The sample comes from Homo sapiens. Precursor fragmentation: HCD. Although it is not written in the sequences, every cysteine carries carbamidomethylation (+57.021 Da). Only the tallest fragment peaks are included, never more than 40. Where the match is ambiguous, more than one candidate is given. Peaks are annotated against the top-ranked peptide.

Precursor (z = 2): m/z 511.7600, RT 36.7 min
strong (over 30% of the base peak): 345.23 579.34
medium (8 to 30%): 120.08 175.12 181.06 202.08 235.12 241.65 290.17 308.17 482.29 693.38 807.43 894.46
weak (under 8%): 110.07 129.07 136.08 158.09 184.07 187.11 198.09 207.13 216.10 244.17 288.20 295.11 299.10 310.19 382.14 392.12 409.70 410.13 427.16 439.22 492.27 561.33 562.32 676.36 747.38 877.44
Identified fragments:
imm. H: 110.07
b2: 129.07
y1-NH3: 158.09
y1: 175.12
internal SN-H2O: 184.07
b3-H2O: 198.09
internal SN: 202.08
internal PH-CO: 207.13
b3: 216.10
internal PH: 235.12
y2: 288.20
y5^2: 290.17
internal HGL: 308.17
y3: 345.23
b5-NH3: 427.16
y8-NH3^2: 439.22
y4: 482.29
y5-NH3: 562.32
y5: 579.34
y6-NH3: 676.36
y6: 693.38
y7: 807.43
y8-NH3: 877.44
y8: 894.46
Leading candidate: GASNNPHGLR [near certain, 99%]
PTMs: none | Elemental formula: C41H67N17O14 | Organism: Homo sapiens | Neutral mass: 1021.505 Da | Residues whose order the peaks leave open: G1-A2